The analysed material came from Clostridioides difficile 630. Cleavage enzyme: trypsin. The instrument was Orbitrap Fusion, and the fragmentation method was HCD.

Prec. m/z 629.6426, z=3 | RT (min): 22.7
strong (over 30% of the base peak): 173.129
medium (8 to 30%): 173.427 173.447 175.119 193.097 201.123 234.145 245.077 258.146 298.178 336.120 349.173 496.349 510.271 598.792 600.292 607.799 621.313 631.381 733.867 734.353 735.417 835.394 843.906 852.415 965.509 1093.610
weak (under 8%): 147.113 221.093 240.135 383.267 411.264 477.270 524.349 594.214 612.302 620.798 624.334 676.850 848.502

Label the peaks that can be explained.
y(1) at 147.11; y(2) at 234.15; y(3) at 349.17; y(4) at 477.27; y(5) at 624.33; y(7) at 852.42; y(8) at 965.51; y(9) at 1093.61; y(12)^2 at 733.87; y(14)^2 at 843.91; b(2) at 201.12; b(3) at 258.15; y(7)-NH3 at 835.39; b(3)-H2O at 240.14; a(2) at 173.13; internal GY-CO at 193.10; internal GY at 221.09; internal DE at 245.08; internal GYD at 336.12

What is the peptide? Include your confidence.
* SLGYDEEKINNFKDSK - firm

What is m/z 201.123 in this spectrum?
The ion b(2) accounts for m/z 201.123: the first 2 residues (SL), charge 1+.